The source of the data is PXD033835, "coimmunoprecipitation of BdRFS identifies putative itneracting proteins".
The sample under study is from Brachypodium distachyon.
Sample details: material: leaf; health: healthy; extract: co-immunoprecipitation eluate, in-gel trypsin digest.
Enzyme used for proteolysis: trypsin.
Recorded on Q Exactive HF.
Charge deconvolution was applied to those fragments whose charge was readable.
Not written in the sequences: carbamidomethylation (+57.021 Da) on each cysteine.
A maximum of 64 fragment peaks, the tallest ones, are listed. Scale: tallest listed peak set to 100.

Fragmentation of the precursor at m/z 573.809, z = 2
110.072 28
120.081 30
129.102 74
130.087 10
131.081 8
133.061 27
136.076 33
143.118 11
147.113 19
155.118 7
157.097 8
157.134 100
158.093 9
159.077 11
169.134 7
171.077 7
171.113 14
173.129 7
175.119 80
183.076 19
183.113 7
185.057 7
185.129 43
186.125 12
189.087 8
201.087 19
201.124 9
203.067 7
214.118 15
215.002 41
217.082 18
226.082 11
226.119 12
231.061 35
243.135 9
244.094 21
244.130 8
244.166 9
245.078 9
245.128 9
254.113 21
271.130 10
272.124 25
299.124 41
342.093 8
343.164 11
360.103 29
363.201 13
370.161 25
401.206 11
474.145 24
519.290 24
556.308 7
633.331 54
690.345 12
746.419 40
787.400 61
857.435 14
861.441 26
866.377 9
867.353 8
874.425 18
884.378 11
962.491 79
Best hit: AITDLNGVTSR - confident, 99%
PTMs: none
Elemental formula: C47H83N15O18
Monoisotopic mass: 1145.6041 Da
Backbone bonds with an ion: 7 of 10
Protein: Coatomer subunit gamma (LOC100839936, I1H2T1)
Protein positions: 279-289
Organism: Brachypodium distachyon
Neutral mass: 1145.603 Da
Peak assignments: 175.12 = y1; 363.20 = y3; 519.29 = y5; 633.33 = y6; 746.42 = y7; 861.44 = y8; 962.49 = y9; 185.13 = b2; 401.21 = b4; 158.09 = y1-NH3; 245.13 = y2-NH3; 157.13 = a2; 343.16 = int(DLN)